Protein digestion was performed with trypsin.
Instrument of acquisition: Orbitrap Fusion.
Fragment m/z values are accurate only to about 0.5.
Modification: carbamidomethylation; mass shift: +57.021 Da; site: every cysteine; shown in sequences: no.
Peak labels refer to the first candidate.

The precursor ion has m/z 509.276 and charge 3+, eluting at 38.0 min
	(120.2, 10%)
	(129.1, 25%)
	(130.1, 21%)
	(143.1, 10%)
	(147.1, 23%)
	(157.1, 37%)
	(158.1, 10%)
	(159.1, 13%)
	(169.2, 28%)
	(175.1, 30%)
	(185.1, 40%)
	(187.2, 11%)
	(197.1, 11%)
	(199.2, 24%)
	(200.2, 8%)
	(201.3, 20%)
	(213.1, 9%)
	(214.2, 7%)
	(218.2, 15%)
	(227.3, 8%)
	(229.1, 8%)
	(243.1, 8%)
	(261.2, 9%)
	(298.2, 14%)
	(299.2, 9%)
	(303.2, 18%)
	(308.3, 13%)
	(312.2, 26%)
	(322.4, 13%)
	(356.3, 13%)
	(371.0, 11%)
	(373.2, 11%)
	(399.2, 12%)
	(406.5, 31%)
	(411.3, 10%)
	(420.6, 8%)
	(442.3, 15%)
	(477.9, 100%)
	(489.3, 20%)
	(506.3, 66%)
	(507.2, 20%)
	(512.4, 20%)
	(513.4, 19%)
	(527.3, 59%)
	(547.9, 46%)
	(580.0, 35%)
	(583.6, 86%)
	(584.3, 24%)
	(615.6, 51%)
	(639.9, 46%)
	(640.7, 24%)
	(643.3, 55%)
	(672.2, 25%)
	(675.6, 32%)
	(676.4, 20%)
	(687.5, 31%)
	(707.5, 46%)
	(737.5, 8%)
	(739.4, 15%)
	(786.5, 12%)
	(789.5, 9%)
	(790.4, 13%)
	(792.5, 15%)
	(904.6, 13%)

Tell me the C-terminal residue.
K (lysine).

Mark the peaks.
147.1 = y1+ +K, 218.2 = y2+ +A, 687.5 = y7+, 786.5 = y8+ +V, 442.3 = y9++ +P, 506.3 = b4+, 643.3 = b5+ +H, 322.4 = b5++, 371.0 = b6++ +P, 420.6 = b7++ +V, 477.9 = b8++ +D, 527.3 = b9++ +V, 583.6 = b10++ +L, 373.2 = b3-H2O+, 489.3 = b4-NH3+, 411.3 = b7-H2O++, 129.1 = a1+ or y1-H2O+, 120.2 = immonium F, 507.2 = b4+ 13C

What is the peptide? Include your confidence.
RFSDHPVDVLAAAK (prob. 0.99)

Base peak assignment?
The m/z 477.9 peak is b8++, meaning the first 8 residues (RFSDHPVD), charge 2+.

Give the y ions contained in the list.
y1, y2, y7, y8 and y9.

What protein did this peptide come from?
Probable enoyl-CoA hydratase EchA17 (echA17, I7FF54), residues 200 to 213.